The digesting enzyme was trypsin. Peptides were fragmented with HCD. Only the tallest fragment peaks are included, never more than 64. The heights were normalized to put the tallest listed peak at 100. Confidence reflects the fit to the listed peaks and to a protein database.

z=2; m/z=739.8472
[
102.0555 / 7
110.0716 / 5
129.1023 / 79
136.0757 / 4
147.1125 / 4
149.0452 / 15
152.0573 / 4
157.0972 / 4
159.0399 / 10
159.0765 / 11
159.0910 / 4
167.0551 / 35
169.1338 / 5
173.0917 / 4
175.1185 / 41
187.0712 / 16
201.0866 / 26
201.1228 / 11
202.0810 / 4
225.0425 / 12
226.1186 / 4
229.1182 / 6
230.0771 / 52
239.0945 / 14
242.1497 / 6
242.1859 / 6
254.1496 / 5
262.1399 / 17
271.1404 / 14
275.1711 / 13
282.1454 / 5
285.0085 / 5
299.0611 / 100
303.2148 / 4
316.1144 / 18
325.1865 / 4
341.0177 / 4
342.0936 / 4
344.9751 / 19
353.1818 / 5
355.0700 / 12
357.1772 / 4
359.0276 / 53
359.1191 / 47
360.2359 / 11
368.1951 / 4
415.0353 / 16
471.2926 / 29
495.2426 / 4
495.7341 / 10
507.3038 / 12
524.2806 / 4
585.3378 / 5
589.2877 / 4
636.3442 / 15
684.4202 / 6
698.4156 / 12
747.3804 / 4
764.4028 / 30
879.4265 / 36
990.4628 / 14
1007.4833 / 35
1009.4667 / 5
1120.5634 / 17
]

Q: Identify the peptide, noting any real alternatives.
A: [Carbamyl]-DAELQDQEFGKR [almost certain, 99%]

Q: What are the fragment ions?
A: 175.1185 -> y1 | 303.2148 -> y2 | 360.2359 -> y3 | 507.3038 -> y4 | 636.3442 -> y5 | 764.4028 -> y6 | 879.4265 -> y7 | 1007.4833 -> y8 | 1120.5634 -> y9 | 159.0399 -> b1 | 230.0771 -> b2 | 359.1191 -> b3 | 747.3804 -> y6-NH3 | 990.4628 -> y8-NH3 | 495.2426 -> y8-H2O++ | 495.7341 -> y8-NH3++ | 202.0810 -> a2 | 357.1772 -> internal-LQD | 102.0555 -> imm E

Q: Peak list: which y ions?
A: y1, y2, y3, y4, y5, y6, y7, y8 and y9.